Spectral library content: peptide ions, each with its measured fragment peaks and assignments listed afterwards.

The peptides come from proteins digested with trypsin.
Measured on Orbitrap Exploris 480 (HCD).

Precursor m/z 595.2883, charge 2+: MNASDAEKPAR
m/z 104.053 intensity 25 annotation immonium M
m/z 110.072 intensity 29
m/z 119.328 intensity 14
m/z 129.103 intensity 43
m/z 175.121 intensity 27 annotation y1+
m/z 185.166 intensity 24
m/z 220.385 intensity 15
m/z 253.131 intensity 25
m/z 288.206 intensity 100
m/z 343.207 intensity 15 annotation y3+
m/z 367.691 intensity 22
m/z 452.907 intensity 16
m/z 472.744 intensity 23 annotation y9++
m/z 539.258 intensity 18
m/z 556.780 intensity 18
m/z 578.344 intensity 15
m/z 586.283 intensity 29 annotation p-H2O++
m/z 586.783 intensity 34 annotation p-NH3++
m/z 597.310 intensity 23
m/z 671.396 intensity 21 annotation y6+
m/z 734.368 intensity 22
m/z 786.402 intensity 19 annotation y7+
m/z 849.421 intensity 15
m/z 873.451 intensity 18 annotation y8+
m/z 897.661 intensity 16
m/z 903.395 intensity 43
m/z 944.488 intensity 47 annotation y9+
m/z 978.440 intensity 31
Match confidence: 99%

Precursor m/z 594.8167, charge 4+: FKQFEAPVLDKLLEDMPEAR
m/z 102.056 intensity 14 annotation immonium E
m/z 104.054 intensity 34 annotation immonium M
m/z 108.396 intensity 10
m/z 108.443 intensity 9
m/z 120.081 intensity 59 annotation immonium F
m/z 129.103 intensity 44
m/z 134.868 intensity 9
m/z 135.711 intensity 9
m/z 159.114 intensity 35
m/z 169.135 intensity 21 annotation int(PV-CO)
m/z 175.120 intensity 21 annotation y1+
m/z 187.109 intensity 28
m/z 197.130 intensity 11 annotation int(PV)
m/z 199.304 intensity 10
m/z 236.632 intensity 38 annotation y4++
m/z 246.159 intensity 26 annotation y2+
m/z 276.172 intensity 13 annotation b2+
m/z 281.641 intensity 10
m/z 294.183 intensity 29
m/z 375.204 intensity 14 annotation y3+
m/z 384.712 intensity 9
m/z 418.242 intensity 19
m/z 449.198 intensity 12
m/z 472.253 intensity 100 annotation y4+
m/z 501.792 intensity 11
m/z 531.329 intensity 23
m/z 532.325 intensity 16
m/z 542.626 intensity 28 annotation y14+++
m/z 578.283 intensity 21
m/z 586.301 intensity 15
m/z 603.294 intensity 18 annotation y5+
m/z 604.307 intensity 16
m/z 645.422 intensity 13
m/z 658.830 intensity 15 annotation y11++
m/z 680.345 intensity 13 annotation b5+
m/z 708.912 intensity 11 annotation b12++
m/z 715.375 intensity 45 annotation y12++
m/z 715.865 intensity 22
m/z 718.324 intensity 19 annotation y6+
m/z 751.386 intensity 45 annotation b6+
m/z 764.909 intensity 23 annotation y13++
m/z 765.426 intensity 12
m/z 774.462 intensity 16
m/z 813.437 intensity 31 annotation y14++
m/z 813.938 intensity 40 annotation y14++ isotope
m/z 847.366 intensity 23 annotation y7+
m/z 887.983 intensity 13
m/z 888.480 intensity 29
m/z 889.486 intensity 64
m/z 947.530 intensity 13
m/z 960.457 intensity 30 annotation y8+
m/z 1001.567 intensity 15
m/z 1002.570 intensity 45
m/z 1073.537 intensity 19 annotation y9+
m/z 1316.677 intensity 12 annotation y11+
m/z 1447.748 intensity 12
m/z 1757.069 intensity 12
m/z 1757.794 intensity 11
Match confidence: 99%

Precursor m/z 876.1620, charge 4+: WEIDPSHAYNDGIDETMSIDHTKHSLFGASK
m/z 110.072 intensity 16 annotation immonium H
m/z 129.103 intensity 11 annotation y1-H2O+
m/z 130.066 intensity 29
m/z 132.082 intensity 22
m/z 136.077 intensity 11 annotation immonium Y
m/z 159.093 intensity 91 annotation immonium W
m/z 170.061 intensity 42
m/z 216.103 intensity 45
m/z 225.101 intensity 14 annotation int(SH)
m/z 234.147 intensity 11 annotation y2+
m/z 253.099 intensity 10
m/z 288.137 intensity 41 annotation a2+
m/z 299.105 intensity 33
m/z 316.131 intensity 91 annotation b2+
m/z 362.204 intensity 14 annotation y4+
m/z 509.281 intensity 17 annotation y5+
m/z 527.214 intensity 18
m/z 544.244 intensity 12 annotation b4+
m/z 606.829 intensity 21 annotation y11++
m/z 607.332 intensity 23 annotation y11++ isotope
m/z 709.396 intensity 14 annotation y7+
m/z 764.404 intensity 29 annotation y14++
m/z 785.326 intensity 12
m/z 829.926 intensity 31 annotation y15++
m/z 846.453 intensity 20 annotation y8+
m/z 867.903 intensity 13
m/z 868.154 intensity 11
m/z 872.162 intensity 21
m/z 872.411 intensity 31
m/z 880.451 intensity 38 annotation y16++
m/z 925.770 intensity 20
m/z 936.467 intensity 11 annotation y17-NH3++
m/z 944.972 intensity 26 annotation y17++
m/z 945.471 intensity 36 annotation y17++ isotope
m/z 974.548 intensity 10 annotation y9+
m/z 980.789 intensity 14
m/z 981.139 intensity 22
m/z 981.456 intensity 19
m/z 986.806 intensity 58 annotation y27+++
m/z 993.482 intensity 17 annotation y18-H2O++
m/z 1002.487 intensity 82 annotation y18++
m/z 1019.509 intensity 13
m/z 1019.802 intensity 12
m/z 1025.146 intensity 16 annotation y28+++
m/z 1025.481 intensity 48 annotation y28+++ isotope
m/z 1057.172 intensity 23
m/z 1059.028 intensity 10 annotation y19++
m/z 1062.844 intensity 44 annotation y29+++
m/z 1063.174 intensity 100 annotation y29+++ isotope
m/z 1070.478 intensity 10
m/z 1087.546 intensity 23 annotation y20++
m/z 1088.532 intensity 20
m/z 1099.852 intensity 18
m/z 1105.866 intensity 17 annotation y30+++
m/z 1106.191 intensity 55 annotation y30+++ isotope
m/z 1118.852 intensity 13
m/z 1145.056 intensity 10 annotation y21++
m/z 1202.072 intensity 17 annotation y22++
m/z 1212.643 intensity 11 annotation y11+
m/z 1283.619 intensity 23 annotation y23++
m/z 1284.097 intensity 28
m/z 1319.137 intensity 12 annotation y24++
m/z 1319.629 intensity 25 annotation y24++ isotope
m/z 1385.581 intensity 14 annotation b12+
Match confidence: 99%

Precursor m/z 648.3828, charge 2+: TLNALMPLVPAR
m/z 129.103 intensity 2
m/z 141.103 intensity 2 annotation int(PA-CO)
m/z 147.114 intensity 1
m/z 158.093 intensity 3 annotation y1-NH3+
m/z 169.099 intensity 2 annotation int(PA)
m/z 175.120 intensity 3 annotation y1+
m/z 185.130 intensity 1 annotation int(AL)
m/z 186.088 intensity 6 annotation int(NA)
m/z 187.145 intensity 26 annotation a2+
m/z 211.145 intensity 2 annotation int(PL)
m/z 215.140 intensity 12 annotation b2+
m/z 228.136 intensity 2 annotation int(LN)
m/z 255.208 intensity 1
m/z 256.168 intensity 1
m/z 271.179 intensity 2
m/z 299.173 intensity 14 annotation int(LNA)
m/z 310.215 intensity 1 annotation int(PLV)
m/z 326.185 intensity 4 annotation y3-NH3+
m/z 326.712 intensity 3 annotation y6++
m/z 327.168 intensity 3
m/z 329.184 intensity 12 annotation b3+
m/z 339.203 intensity 1
m/z 343.211 intensity 15 annotation y3+
m/z 365.186 intensity 2
m/z 367.237 intensity 2
m/z 372.227 intensity 2 annotation a4+
m/z 382.210 intensity 7 annotation b4-H2O+
m/z 383.197 intensity 2 annotation b4-NH3+
m/z 397.249 intensity 1
m/z 400.222 intensity 18 annotation b4+
m/z 430.214 intensity 2 annotation int(NALM)
m/z 438.238 intensity 2
m/z 442.284 intensity 3 annotation y4+
m/z 450.272 intensity 1
m/z 468.285 intensity 5
m/z 478.272 intensity 2
m/z 485.312 intensity 4
m/z 495.294 intensity 5 annotation b5-H2O+
m/z 513.323 intensity 24
m/z 531.264 intensity 2
m/z 551.324 intensity 1
m/z 555.361 intensity 3 annotation y5+
m/z 574.357 intensity 2
m/z 581.319 intensity 1
m/z 599.322 intensity 2
m/z 609.310 intensity 2
m/z 626.336 intensity 2 annotation b6-H2O+
m/z 627.328 intensity 2
m/z 635.395 intensity 2 annotation y6-NH3+
m/z 644.346 intensity 2 annotation b6+
m/z 652.418 intensity 100 annotation y6+
m/z 687.441 intensity 2
m/z 728.433 intensity 1
m/z 783.459 intensity 51 annotation y7+
m/z 853.532 intensity 5
m/z 857.546 intensity 5
m/z 896.544 intensity 28 annotation y8+
m/z 928.589 intensity 4
m/z 967.582 intensity 13 annotation y9+
m/z 1025.643 intensity 10
m/z 1039.597 intensity 1
m/z 1040.603 intensity 1
m/z 1064.614 intensity 1
m/z 1081.624 intensity 26 annotation y10+
Match confidence: 99%